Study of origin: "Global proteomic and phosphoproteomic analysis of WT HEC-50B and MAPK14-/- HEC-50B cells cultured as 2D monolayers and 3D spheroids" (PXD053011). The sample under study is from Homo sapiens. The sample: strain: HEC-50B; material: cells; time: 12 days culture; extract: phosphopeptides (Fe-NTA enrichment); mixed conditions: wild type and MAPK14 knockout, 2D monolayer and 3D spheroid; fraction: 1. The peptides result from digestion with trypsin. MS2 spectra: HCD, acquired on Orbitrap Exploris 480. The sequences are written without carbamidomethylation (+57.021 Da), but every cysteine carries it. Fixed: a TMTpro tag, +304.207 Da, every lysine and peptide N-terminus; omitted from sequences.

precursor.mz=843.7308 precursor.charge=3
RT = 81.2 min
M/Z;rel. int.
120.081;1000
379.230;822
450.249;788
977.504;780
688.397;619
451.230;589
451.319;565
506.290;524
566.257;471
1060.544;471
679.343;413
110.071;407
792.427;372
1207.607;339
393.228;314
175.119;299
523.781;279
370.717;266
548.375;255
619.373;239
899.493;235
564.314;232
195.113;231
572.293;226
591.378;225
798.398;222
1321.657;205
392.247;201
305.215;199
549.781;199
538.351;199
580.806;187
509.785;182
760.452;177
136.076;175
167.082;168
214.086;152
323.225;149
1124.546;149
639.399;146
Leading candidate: SNIS[Phospho]PNFNFM[Oxidation]GQLLDFER 99%
Modified residues: phosphorylation on S4 and oxidation on M10
Monoisotopic mass: 2528.1732 Da
Mass error: -1.0 ppm
Matched intensity: 54%
Bond coverage: 10 of 17
Observed mass: 2528.171 Da
Residues the ladder does not order: S4-F9, G11-Q12, F16-E17
Peak annotations:
y1	175.12
y3	451.23
y4	566.26
y5	679.34
y6	792.43
y8	977.50
y9	1124.55
b1	392.25
b2	506.29
b3	619.37
y9-CH4SO	1060.54
y10-CH4SO	1207.61
y11-CH4SO	1321.66
b4-H3PO4	688.40
b6-H3PO4	899.49
a3	591.38
immonium F	120.08
tag ion	305.22